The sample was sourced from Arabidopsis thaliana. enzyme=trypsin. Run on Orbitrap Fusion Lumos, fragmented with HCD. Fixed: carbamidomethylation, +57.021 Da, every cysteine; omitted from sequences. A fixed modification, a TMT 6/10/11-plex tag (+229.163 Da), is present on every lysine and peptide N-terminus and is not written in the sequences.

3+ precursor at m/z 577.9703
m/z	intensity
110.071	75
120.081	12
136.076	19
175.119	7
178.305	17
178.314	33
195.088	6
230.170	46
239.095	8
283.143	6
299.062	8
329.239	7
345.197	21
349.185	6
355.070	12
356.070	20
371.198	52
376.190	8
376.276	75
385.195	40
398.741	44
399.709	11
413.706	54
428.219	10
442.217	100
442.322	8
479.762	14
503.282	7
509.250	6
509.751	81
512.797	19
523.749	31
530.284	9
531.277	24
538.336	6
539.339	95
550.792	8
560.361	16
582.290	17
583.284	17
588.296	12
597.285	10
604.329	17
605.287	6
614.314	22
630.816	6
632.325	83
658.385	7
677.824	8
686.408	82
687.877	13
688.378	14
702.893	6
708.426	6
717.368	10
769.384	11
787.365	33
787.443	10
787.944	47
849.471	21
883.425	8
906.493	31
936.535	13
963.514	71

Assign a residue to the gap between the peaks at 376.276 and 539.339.
The distance between the peaks is 163.063, which fits the residue mass of tyrosine (Y), 163.063.

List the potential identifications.
DWTHGGYFYK
Reliability: 99%

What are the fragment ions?
376.276: y(1) +K
539.339: y(2) +Y
686.408: y(3) +F
849.471: y(4) +Y
906.493: y(5) +G
963.514: y(6) +G
550.792: y(7) 2+ +H
345.197: b(1) +D
531.277: b(2) +W
632.325: b(3) +T
769.384: b(4) +H
385.195: b(4) 2+
413.706: b(5) 2+ +G
883.425: b(6) +G
442.217: b(6) 2+
523.749: b(7) 2+ +Y
597.285: b(8) 2+ +F
614.314: b(3)-H2O
376.190: b(4)-H2O 2+
503.282: a(2)
604.329: a(3)
195.088: int HG
110.071: imm H
120.081: imm F
136.076: imm Y
230.170: intact tag

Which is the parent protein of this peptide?
Small ribosomal subunit protein mS29 (At1g16870, A0A654EAI6), residues 245 to 254; the same sequence is also encoded elsewhere (other genes: 1).

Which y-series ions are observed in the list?
y1, y2, y3, y4, y5, y6 and y7.

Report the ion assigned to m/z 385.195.
Ion: b(4) 2+. m/z: 385.195. Corresponds to the first 4 residues (DWTH), charge 2+.

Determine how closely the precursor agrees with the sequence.
Computed m/z 577.9680, giving +3.9 ppm error.